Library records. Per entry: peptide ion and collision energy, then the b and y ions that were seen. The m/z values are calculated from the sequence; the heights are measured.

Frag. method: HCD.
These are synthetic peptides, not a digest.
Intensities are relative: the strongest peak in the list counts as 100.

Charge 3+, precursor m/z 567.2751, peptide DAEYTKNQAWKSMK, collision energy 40
Mz 147.11 Int 100 (y1)
Mz 187.07 Int 82 (b2)
Mz 278.15 Int 20 (y2)
Mz 316.11 Int 29 (b3)
Mz 365.19 Int 58 (y3)
Mz 493.28 Int 36 (y4)
Mz 560.80 Int 13 (y9++)
Mz 611.32 Int 22 (y10++)
Mz 679.36 Int 29 (y5)
Mz 692.86 Int 13 (y11++)
Mz 750.40 Int 18 (y6)
Mz 757.38 Int 4 (y12++)
Mz 822.36 Int 4 (b7)
Mz 878.46 Int 11 (y7)
Mz 992.50 Int 22 (y8)
Mz 1120.59 Int 4 (y9)

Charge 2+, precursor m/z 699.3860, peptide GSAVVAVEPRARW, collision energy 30
Mz 216.10 Int 26 (b3)
Mz 315.17 Int 78 (b4)
Mz 414.23 Int 30 (b5)
Mz 432.24 Int 9 (y3)
Mz 485.27 Int 48 (b6)
Mz 492.77 Int 13 (y8++)
Mz 542.31 Int 17 (y9++)
Mz 584.34 Int 17 (b7)
Mz 591.84 Int 13 (y10++)
Mz 597.34 Int 43 (b12++)
Mz 627.36 Int 13 (y11++)
Mz 685.39 Int 100 (y5)
Mz 713.38 Int 22 (b8)
Mz 814.43 Int 13 (y6)
Mz 913.50 Int 17 (y7)
Mz 984.54 Int 39 (y8)
Mz 1037.57 Int 9 (b11)
Mz 1083.61 Int 26 (y9)

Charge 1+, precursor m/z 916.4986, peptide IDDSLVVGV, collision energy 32
Mz 175.11 Int 4 (y2)
Mz 229.12 Int 7 (b2)
Mz 274.18 Int 6 (y3)
Mz 344.15 Int 21 (b3)
Mz 373.24 Int 4 (y4)
Mz 431.18 Int 100 (b4)
Mz 544.26 Int 36 (b5)
Mz 643.33 Int 27 (b6)
Mz 742.40 Int 4 (b7)

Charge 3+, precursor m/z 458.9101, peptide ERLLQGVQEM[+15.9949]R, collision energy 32
Mz 175.12 Int 12 (y1)
Mz 286.15 Int 11 (b2)
Mz 290.13 Int 4 (y4++)
Mz 320.69 Int 3 (b5++)
Mz 322.15 Int 15 (y2)
Mz 339.67 Int 1 (y5++)
Mz 349.20 Int 7 (b6++)
Mz 399.24 Int 18 (b3)
Mz 451.20 Int 25 (y3)
Mz 512.32 Int 43 (b4)
Mz 527.29 Int 1 (b9++)
Mz 579.26 Int 79 (y4)
Mz 640.38 Int 19 (b5)
Mz 678.32 Int 4 (y5)
Mz 697.40 Int 100 (b6)
Mz 735.35 Int 14 (y6)
Mz 796.47 Int 9 (b7)

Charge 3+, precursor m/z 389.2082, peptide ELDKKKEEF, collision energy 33
Mz 166.09 Int 100 (y1)
Mz 404.73 Int 33 (y6++)
Mz 436.25 Int 15 (b7++)
Mz 462.25 Int 15 (y7++)
Mz 500.77 Int 29 (b8++)
Mz 518.79 Int 9 (y8++)
Mz 552.27 Int 17 (y4)
Mz 680.36 Int 22 (y5)
Mz 808.46 Int 3 (y6)

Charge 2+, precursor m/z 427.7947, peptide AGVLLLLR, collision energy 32
Mz 129.07 Int 6 (b2)
Mz 175.12 Int 21 (y1)
Mz 228.13 Int 34 (b3)
Mz 288.20 Int 12 (y2)
Mz 314.23 Int 2 (y5++)
Mz 341.22 Int 5 (b4)
Mz 401.29 Int 43 (y3)
Mz 454.30 Int 1 (b5)
Mz 514.37 Int 89 (y4)
Mz 627.46 Int 100 (y5)
Mz 726.52 Int 8 (y6)
Mz 783.55 Int 14 (y7)

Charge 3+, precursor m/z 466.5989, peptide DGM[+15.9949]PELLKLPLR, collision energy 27
Mz 173.06 Int 4 (b2)
Mz 175.12 Int 2 (y1)
Mz 193.13 Int 1 (y3++)
Mz 313.72 Int 2 (y5++)
Mz 320.09 Int 7 (b3)
Mz 385.26 Int 12 (y3)
Mz 426.81 Int 4 (y7++)
Mz 491.33 Int 3 (y8++)
Mz 498.34 Int 8 (y4)
Mz 539.85 Int 100 (y9++)
Mz 613.37 Int 7 (y10++)
Mz 626.43 Int 8 (y5)
Mz 641.88 Int 2 (y11++)
Mz 739.52 Int 4 (y6)
Mz 852.60 Int 4 (y7)

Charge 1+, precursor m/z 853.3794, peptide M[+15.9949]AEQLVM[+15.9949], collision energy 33
Mz 166.05 Int 47 (y1)
Mz 219.08 Int 100 (b2)
Mz 265.12 Int 48 (y2)
Mz 348.12 Int 93 (b3)
Mz 378.21 Int 14 (y3)
Mz 476.18 Int 99 (b4)
Mz 506.26 Int 10 (y4)
Mz 589.27 Int 71 (b5)
Mz 688.33 Int 9 (b6)

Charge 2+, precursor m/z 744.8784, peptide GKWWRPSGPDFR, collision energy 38
Mz 175.12 Int 17 (y1)
Mz 186.12 Int 9 (b2)
Mz 322.19 Int 100 (y2)
Mz 372.20 Int 7 (b3)
Mz 558.28 Int 3 (b4)
Mz 591.29 Int 1 (y5)
Mz 652.32 Int 1 (y10++)
Mz 678.32 Int 2 (y6)
Mz 714.38 Int 8 (b5)
Mz 716.37 Int 1 (y11++)
Mz 775.37 Int 21 (y7)
Mz 1167.57 Int 37 (b10)

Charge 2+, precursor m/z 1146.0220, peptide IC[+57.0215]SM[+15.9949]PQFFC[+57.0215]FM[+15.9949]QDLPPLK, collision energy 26
Mz 147.11 Int 1 (y1)
Mz 274.12 Int 13 (b2)
Mz 357.25 Int 9 (y3)
Mz 361.15 Int 9 (b3)
Mz 454.30 Int 100 (y4)
Mz 508.19 Int 35 (b4)
Mz 567.39 Int 16 (y5)
Mz 682.41 Int 4 (y6)
Mz 733.30 Int 9 (b6)
Mz 810.47 Int 6 (y7)
Mz 880.37 Int 12 (b7)
Mz 892.43 Int 51 (y14++)
Mz 957.51 Int 7 (y8)
Mz 965.95 Int 7 (y15++)
Mz 1009.46 Int 15 (y16++)
Mz 1027.44 Int 9 (b8)
Mz 1089.48 Int 7 (y17++)
Mz 1104.58 Int 10 (y9)
Mz 1187.47 Int 3 (b9)
Mz 1264.61 Int 17 (y10)
Mz 1334.54 Int 1 (b10)
Mz 1411.67 Int 22 (y11)
Mz 1558.74 Int 10 (y12)
Mz 1686.80 Int 1 (y13)
Mz 1724.66 Int 3 (b13)
Mz 1783.85 Int 15 (y14)
Mz 1837.74 Int 6 (b14)